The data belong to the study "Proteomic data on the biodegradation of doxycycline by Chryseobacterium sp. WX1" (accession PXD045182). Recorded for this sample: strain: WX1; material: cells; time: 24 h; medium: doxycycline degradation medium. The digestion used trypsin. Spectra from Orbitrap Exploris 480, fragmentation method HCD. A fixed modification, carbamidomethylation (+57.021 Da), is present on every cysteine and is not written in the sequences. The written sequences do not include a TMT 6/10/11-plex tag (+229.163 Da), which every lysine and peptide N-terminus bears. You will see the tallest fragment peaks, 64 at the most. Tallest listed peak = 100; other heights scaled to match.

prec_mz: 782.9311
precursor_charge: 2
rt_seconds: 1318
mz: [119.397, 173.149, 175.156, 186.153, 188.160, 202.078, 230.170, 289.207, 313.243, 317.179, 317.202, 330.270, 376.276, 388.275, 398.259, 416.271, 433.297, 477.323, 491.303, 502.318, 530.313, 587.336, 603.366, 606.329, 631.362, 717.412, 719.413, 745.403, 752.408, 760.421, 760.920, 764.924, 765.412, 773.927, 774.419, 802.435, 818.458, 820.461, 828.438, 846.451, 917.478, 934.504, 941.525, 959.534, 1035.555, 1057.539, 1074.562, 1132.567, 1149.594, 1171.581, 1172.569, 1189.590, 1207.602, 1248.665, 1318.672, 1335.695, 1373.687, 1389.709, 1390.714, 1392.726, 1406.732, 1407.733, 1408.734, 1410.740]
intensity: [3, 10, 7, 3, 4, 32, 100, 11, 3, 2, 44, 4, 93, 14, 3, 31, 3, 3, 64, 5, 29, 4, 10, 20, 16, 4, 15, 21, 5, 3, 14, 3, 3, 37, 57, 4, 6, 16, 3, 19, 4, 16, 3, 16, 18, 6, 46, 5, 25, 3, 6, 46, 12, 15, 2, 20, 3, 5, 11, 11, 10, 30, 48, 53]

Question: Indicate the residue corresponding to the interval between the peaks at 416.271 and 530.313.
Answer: They sit 114.042 apart, and that matches asparagine (N) (residue mass 114.043).

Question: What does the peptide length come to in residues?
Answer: 10 residues in total.

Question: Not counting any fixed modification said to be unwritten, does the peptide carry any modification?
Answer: None.

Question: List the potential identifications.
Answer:
#1 SVNTNTLDDK - secure

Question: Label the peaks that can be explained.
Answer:
whole tag	230.170
a1	289.207
b1	317.202
y1	376.276
a2	388.275
b2-H2O	398.259
b2	416.271
y2	491.303
a3	502.318
b3	530.313
a4	603.366
y3	606.329
b4	631.362
a5	717.412
y4	719.413
b5	745.403
p-H2O^2	773.927
p-NH3^2	774.419
a6	818.458
y5	820.461
b6-H2O	828.438
b6	846.451
y6-NH3	917.478
y6	934.504
b7-H2O	941.525
b7	959.534
y7	1035.555
b8-NH3	1057.539
b8	1074.562
y8-NH3	1132.567
y8	1149.594
b9-H2O	1171.581
b9-NH3	1172.569
b9	1189.590
y9	1248.665

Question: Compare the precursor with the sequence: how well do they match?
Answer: Calculated m/z: 782.9328; error: -2.1 ppm.

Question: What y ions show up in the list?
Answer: y1, y2, y3, y4, y5, y6, y7, y8 and y9.